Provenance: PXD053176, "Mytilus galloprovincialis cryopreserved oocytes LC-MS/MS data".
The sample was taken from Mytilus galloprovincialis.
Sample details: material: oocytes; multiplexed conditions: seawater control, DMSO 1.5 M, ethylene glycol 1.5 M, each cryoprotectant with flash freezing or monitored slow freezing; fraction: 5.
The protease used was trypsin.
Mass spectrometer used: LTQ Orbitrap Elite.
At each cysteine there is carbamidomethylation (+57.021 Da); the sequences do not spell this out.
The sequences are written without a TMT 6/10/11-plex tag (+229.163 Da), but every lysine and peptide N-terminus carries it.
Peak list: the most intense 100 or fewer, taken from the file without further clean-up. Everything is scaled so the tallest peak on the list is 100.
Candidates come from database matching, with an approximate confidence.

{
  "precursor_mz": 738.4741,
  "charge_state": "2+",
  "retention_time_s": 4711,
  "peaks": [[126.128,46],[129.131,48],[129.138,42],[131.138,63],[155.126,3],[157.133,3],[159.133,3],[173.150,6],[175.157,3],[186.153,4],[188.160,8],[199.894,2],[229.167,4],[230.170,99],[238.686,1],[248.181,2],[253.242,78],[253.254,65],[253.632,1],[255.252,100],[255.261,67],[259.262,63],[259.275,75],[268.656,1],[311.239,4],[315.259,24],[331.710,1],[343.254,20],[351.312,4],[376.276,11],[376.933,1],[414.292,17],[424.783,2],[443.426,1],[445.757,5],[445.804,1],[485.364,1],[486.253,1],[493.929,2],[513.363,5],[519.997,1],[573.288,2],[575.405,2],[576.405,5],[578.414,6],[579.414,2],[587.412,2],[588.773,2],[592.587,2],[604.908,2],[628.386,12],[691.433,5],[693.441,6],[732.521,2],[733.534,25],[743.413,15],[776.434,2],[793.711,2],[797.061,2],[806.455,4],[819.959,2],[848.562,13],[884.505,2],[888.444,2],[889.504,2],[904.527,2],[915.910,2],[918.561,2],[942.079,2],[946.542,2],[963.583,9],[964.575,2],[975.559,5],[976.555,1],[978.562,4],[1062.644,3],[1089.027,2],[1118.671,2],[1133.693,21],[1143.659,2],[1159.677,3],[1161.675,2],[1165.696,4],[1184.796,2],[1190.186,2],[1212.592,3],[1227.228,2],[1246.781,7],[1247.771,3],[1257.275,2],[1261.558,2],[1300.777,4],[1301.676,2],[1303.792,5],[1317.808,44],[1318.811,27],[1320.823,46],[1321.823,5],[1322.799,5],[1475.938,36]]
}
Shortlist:
  IAVDDKK (99%)
PTMs: only the fixed ones; Chemical formula: C58[13C]12H121N12[15N]3O18; Calculated monoisotopic mass: 1474.9328 Da; Precursor error: +0.6 ppm; Protein match: Trifunctional enzyme subunit alpha, mitochondrial (MGAL_10B033388, A0A8B6CMG1); Protein's organism: Mytilus galloprovincialis; Measured neutral mass: 1474.934 Da
Fragment assignments: 126.128 is reporter; 129.131 is reporter; 129.138 is reporter; 131.138 is reporter; 230.170 is tag ion; 315.259 is a1+; 343.254 is b1+; 376.276 is y1+; 414.292 is b2+; 485.364 is a3+; 513.363 is b3+; 628.386 is b4+; 733.534 is y2+; 743.413 is b5+; 848.562 is y3+; 963.583 is y4+; 1133.693 is y6+; 1475.938 is precursor+